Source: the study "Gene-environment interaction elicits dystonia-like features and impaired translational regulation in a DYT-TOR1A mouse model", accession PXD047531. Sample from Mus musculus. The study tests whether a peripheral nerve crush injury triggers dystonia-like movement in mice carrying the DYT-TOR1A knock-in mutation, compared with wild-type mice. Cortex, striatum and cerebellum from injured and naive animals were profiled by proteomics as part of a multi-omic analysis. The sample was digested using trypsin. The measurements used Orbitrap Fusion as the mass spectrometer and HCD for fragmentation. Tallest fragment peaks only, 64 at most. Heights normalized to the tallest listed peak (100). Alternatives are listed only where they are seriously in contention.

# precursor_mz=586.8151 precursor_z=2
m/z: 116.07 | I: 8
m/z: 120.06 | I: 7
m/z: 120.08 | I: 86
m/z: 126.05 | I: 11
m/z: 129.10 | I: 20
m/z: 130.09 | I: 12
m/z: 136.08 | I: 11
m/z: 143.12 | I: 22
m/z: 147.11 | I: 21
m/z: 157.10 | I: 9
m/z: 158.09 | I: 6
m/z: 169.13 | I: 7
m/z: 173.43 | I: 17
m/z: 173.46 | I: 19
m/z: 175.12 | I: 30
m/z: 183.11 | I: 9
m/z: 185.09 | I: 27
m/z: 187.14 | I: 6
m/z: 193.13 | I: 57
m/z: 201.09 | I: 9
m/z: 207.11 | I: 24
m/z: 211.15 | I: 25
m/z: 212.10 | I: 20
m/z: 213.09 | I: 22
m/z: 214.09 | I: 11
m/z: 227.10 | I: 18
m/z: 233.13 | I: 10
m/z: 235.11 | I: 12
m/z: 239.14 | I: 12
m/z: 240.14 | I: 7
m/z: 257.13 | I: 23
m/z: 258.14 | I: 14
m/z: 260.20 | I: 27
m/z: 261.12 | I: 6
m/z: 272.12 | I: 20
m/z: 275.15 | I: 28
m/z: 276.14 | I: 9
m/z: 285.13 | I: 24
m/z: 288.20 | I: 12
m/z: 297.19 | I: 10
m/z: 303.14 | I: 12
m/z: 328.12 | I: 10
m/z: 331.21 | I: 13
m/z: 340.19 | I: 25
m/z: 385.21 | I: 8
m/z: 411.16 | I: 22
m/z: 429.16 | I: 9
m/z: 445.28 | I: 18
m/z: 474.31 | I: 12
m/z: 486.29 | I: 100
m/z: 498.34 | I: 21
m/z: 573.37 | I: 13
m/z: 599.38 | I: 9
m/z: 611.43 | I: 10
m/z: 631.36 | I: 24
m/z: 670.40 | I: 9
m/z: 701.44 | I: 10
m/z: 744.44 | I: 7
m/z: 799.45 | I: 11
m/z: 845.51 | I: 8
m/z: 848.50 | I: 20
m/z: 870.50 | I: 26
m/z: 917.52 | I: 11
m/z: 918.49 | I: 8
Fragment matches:
147.11: y1
260.20: y2
486.29: y4
599.38: y5
670.40: y6
799.45: y7
870.50: y8
303.14: b2
129.10: y1-H2O
130.09: y1-NH3
239.14: b2-CH4SO
285.13: b2-H2O
275.15: a2
272.12: internal AEA
340.19: internal IPE
385.21: internal IAEA
Top hit: (ac)-M(ox)IAEAIPELK
Assignment confidence: 0.85
Other contenders: none of these, 0.15
Molecular formula: C52H89N11O17S | Share of listed intensity explained: 32% | Bond coverage: 7 of 9 | Protein match: Malate dehydrogenase, mitochondrial (Mdh2, P08249) | Residues: 315-324 | Measured neutral mass: 1171.616 Da